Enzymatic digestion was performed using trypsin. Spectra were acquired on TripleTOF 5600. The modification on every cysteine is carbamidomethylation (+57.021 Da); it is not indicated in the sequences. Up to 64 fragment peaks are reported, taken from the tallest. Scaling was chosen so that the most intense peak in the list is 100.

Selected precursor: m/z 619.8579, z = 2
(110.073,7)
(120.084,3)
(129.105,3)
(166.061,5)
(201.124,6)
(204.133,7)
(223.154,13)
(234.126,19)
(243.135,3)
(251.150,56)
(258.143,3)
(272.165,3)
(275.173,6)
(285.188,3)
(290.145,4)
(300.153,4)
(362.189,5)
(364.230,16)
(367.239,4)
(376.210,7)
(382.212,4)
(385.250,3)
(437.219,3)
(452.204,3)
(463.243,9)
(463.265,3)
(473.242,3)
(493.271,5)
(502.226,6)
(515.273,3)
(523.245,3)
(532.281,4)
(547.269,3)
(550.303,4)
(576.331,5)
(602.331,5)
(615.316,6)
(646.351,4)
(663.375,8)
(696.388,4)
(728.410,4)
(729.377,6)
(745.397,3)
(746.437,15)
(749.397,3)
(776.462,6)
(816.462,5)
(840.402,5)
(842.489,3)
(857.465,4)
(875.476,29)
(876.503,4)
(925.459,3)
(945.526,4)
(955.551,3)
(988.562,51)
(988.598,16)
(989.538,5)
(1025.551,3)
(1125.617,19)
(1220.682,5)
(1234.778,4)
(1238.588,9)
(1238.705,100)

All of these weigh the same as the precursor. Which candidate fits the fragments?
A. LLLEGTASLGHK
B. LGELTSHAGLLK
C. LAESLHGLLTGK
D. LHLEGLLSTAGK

D, that is, LHLEGLLSTAGK. For the b and y ions, the match counts are 2 for A, 2 for B, 2 for C and 14 for D.

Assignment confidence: very high, 99%
Peak identities: 1238.705 [prec]; 251.150 [b2]; 988.562 [y10]; 875.476 [y9]; 1125.617 [y11]; 364.230 [b3]; 746.437 [y8]; 223.154 [a2]; 463.243 [y5]; 663.375 [b6]; 204.133 [y2]; 110.073 [immonium H]; 376.210 [y4]; 201.124 [int. LS]; 776.462 [b7]; 275.173 [y3]; 576.331 [y6]; 493.271 [b4]; 550.303 [b5]; 300.153 [int. LEG]; 532.281 [b5-H2O]; 857.465 [y9-H2O]; 258.143 [y3-NH3]; 243.135 [int. LE]